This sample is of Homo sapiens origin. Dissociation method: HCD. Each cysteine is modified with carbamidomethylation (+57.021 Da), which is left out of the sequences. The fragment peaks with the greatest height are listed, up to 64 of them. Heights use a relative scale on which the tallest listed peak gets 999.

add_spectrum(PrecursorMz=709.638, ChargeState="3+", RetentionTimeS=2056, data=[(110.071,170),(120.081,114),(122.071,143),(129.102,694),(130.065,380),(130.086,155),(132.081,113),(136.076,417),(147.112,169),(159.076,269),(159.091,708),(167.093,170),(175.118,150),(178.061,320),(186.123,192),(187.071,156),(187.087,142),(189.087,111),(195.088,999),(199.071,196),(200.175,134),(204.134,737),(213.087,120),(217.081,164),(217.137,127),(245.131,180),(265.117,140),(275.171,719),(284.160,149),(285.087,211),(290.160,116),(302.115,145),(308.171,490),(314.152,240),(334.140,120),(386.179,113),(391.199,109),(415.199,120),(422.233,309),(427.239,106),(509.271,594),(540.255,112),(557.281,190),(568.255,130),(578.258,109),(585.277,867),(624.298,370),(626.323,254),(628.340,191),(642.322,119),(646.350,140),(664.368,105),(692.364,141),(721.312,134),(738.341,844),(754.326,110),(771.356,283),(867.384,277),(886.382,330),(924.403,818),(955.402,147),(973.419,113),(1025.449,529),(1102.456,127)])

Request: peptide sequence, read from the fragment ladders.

The precursor appears at m/z 709.638 with charge 3+; its neutral mass is 2125.892 Da.

y series | from C-terminus | start H2O + H+ (19.018):
y1 147.112: +128.094 = K
y2 204.134: +57.022 = G
y3 275.171: +71.037 = A
y5 509.271: +234.100 = a gap that fits A + Y, or F + S, or H + P (order open)
y6 624.298: +115.027 = D
y7 738.341: +114.043 = N
y8 867.384: +129.043 = E
y9 924.403: +57.019 = G
y10 1025.449: +101.046 = T
Last y -> MH+ (whole peptide): 1101.45 = residues not identified by this step

The b ions, taken from the N-terminus, build up from a proton (1.007):
b2 195.088: +194.081 = a gap that fits G + H (order open)
b3 308.171: +113.083 = L/I
b5 585.277: +277.106 = a gap that fits N + Y (order open)
b6 771.356: +186.079 = W
b7 886.382: +115.026 = D
b8 973.419: +87.037 = S
b9 1102.456: +129.037 = E

That gives [gap 194.081]L[gap 277.106]WDSETGEND[gap 234.100]AGK; these steps do not settle the rest. L stands for leucine or isoleucine, which have the same mass.

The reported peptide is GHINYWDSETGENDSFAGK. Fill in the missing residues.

- GH: calculated 194.080, observed 194.081
- NY: calculated 277.106, observed 277.106
- SF: calculated 234.100, observed 234.100
The whole peptide comes to 2125.898 Da, against 2125.892 measured.

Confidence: 99%
Ions assigned: 110.07 (imm. H) | 120.08 (imm. F) | 129.10 (y1-H2O) | 130.09 (y1-NH3) | 136.08 (imm. Y) | 147.11 (y1) | 159.08 (internal-TG) | 159.09 (imm. W) | 167.09 (a2) | 186.12 (y2-H2O) | 187.07 (internal-GE) | 189.09 (internal-SE-CO) | 195.09 (b2) | 199.07 (internal-SE-H2O) | 204.13 (y2) | 217.08 (internal-SE) | 275.17 (y3) | 290.16 (b3-H2O) | 302.12 (internal-WD) | 308.17 (b3) | 386.18 (b6++) | 391.20 (internal-INY) | 509.27 (y5) | 557.28 (a5) | 568.26 (b5-NH3) | 585.28 (b5) | 624.30 (y6) | 721.31 (y7-NH3) | 738.34 (y7) | 754.33 (b6-NH3) | 771.36 (b6) | 867.38 (y8) | 886.38 (b7) | 924.40 (y9) | 955.40 (b8-H2O) | 973.42 (b8) | 1025.45 (y10) | 1102.46 (b9)